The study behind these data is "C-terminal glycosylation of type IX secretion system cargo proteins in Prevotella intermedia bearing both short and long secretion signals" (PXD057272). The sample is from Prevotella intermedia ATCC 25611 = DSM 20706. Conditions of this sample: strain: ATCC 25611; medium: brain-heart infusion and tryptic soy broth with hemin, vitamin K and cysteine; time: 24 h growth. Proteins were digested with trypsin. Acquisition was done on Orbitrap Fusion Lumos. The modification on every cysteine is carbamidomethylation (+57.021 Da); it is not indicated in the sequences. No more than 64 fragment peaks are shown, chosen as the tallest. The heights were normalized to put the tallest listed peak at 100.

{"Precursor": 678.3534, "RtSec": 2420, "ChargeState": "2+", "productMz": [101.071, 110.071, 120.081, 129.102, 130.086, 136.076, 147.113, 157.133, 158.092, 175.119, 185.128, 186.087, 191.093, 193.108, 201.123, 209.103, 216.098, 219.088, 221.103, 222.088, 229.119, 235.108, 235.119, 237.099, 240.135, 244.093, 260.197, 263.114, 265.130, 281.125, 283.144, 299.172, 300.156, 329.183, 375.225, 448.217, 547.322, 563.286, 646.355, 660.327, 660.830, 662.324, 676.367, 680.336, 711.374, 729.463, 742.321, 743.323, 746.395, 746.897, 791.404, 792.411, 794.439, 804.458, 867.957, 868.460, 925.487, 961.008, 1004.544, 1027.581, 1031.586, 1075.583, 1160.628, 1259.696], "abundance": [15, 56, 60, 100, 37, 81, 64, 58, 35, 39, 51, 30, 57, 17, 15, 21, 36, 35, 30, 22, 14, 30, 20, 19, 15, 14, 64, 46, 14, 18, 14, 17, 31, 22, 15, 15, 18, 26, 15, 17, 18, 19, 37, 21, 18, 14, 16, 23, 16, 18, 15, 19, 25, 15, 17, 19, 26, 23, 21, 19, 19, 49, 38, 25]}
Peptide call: [Acetyl]-THATNILGMDIK
Assignment confidence: strong, 85%
Runners-up: none in contention
Formula: C58H98N16O19S
Calculated mass: 1354.6915 Da
Cleavages seen: 7 of 11
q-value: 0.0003
Source protein: Succinate--CoA ligase [ADP-forming] subunit beta (sucC, A0A1P8JJ18)
Location: 71-82
Taxon: Prevotella intermedia
Residues the ladder does not order: T1-H2, T4-I6, G8-M9
Annotated peaks: y1-18 = 129.102, y1 = 147.113, y2 = 260.197, imm H = 110.071, y10 = 1075.583, b2-18 = 263.114, y6 = 676.367, y1-17 = 130.086, y5 = 563.286, int. TNI = 329.183, y9 = 1004.544, b6 = 680.336, b6-18 = 662.324, b2 = 281.125, y3 = 375.225